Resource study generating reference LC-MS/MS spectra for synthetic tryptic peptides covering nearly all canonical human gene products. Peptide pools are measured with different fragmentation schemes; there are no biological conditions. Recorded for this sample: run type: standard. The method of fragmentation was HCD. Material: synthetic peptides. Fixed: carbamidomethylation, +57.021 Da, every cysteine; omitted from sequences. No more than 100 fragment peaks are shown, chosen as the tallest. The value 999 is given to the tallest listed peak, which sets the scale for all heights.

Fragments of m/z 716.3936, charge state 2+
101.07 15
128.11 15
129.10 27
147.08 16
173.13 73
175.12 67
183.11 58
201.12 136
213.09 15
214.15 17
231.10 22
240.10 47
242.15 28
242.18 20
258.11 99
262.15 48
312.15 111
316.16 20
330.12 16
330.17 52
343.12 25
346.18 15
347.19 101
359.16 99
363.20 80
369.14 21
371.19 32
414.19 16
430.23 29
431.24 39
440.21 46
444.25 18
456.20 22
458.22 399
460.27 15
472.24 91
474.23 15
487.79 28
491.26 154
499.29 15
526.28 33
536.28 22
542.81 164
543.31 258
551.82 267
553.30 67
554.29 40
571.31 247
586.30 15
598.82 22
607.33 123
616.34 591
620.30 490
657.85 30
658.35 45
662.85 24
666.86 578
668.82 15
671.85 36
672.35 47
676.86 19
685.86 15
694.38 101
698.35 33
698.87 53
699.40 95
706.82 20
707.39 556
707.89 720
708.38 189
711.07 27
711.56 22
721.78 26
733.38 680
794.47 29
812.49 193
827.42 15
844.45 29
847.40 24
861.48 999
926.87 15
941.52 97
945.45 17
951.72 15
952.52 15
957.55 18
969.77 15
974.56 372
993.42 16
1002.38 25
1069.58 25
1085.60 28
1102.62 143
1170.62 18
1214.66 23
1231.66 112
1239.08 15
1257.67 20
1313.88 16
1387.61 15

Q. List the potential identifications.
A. VTEQIKIEQTSR [near certain]

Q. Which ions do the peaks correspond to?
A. 101.07 immonium Q | 173.13 a2 | 175.12 y1 | 183.11 b2-18 | 201.12 b2 | 213.09 internal TE-18 | 214.15 internal QI-28 | 231.10 internal TE | 240.10 internal EQ-18 | 242.15 internal QI | 242.18 internal IK | 258.11 internal EQ | 262.15 y2 | 312.15 b3-18 | 330.17 b3 | 346.18 y3-17 | 359.16 internal TEQ | 363.20 y3 | 371.19 internal EQI | 430.23 a4 | 431.24 y7^2 | 440.21 b4-18 | 458.22 b4 | 472.24 internal TEQI | 474.23 y4-17 | 487.79 y8^2 | 491.26 y4 | 542.81 y9-18^2 | 551.82 y9^2 | 553.30 b5-18 | 571.31 b5 | 607.33 y10-18^2 | 616.34 y10^2 | 620.30 y5 | 657.85 y11-18^2 | 658.35 y11-17^2 | 666.86 y11^2 | 699.40 b6 | 707.39 precursor-18^2 | 707.89 precursor-18^2 isotope | 733.38 y6 | 794.47 b7-18 | 812.49 b7 | 844.45 y7-17 | 861.48 y7 | 941.52 b8 | 974.56 y8 | 1085.60 y9-17 | 1102.62 y9 | 1170.62 b10 | 1231.66 y10 | 1257.67 b11

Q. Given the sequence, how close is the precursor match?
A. We calculate m/z 716.3937, so the error is -0.2 ppm.

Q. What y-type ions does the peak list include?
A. y1, y2, y3, y4, y5, y6, y7, y8, y9, y10 and y11.

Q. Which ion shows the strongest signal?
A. What appears at m/z 861.48 is y7, namely the last 7 residues (KIEQTSR), charge 1+.